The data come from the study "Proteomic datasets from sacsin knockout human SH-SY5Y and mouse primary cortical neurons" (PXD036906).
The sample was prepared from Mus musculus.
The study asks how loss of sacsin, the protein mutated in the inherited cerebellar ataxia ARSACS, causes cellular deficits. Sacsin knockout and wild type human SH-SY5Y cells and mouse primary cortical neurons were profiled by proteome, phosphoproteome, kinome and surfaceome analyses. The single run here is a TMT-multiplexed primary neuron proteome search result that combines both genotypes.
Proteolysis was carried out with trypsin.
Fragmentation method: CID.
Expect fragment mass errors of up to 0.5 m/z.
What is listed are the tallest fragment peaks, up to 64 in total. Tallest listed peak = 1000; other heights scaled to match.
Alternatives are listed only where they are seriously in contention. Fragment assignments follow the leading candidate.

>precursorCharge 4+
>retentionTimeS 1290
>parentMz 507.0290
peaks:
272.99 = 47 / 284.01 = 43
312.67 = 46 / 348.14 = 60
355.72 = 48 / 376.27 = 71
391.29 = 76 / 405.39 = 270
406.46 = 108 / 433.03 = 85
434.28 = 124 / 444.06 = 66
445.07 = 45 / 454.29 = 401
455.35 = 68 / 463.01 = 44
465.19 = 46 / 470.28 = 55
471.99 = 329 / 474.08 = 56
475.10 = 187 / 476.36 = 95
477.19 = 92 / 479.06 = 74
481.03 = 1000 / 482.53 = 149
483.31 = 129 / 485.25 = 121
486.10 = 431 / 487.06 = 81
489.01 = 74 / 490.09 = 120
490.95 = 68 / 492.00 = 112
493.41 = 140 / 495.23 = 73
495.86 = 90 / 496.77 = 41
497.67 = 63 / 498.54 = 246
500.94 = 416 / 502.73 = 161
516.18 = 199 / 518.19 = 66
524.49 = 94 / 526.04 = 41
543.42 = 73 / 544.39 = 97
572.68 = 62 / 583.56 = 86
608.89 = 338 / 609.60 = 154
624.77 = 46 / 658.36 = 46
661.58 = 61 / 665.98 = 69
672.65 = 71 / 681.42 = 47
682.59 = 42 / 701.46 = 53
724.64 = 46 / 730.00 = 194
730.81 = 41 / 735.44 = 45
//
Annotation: y11++ (608.89), y14++ +GAN (730.00), b2+ +(+229.16)-SH (454.29), b6++ (405.39), precursor-H2O++++ (502.73), b2+ isotope (455.35)
Rank 1: (+229.16)-SHIGANPQNQGHALPVR, 85%
Intensity explained: 18%
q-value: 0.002
Species: Mus musculus
Measured neutral mass: 2024.087 Da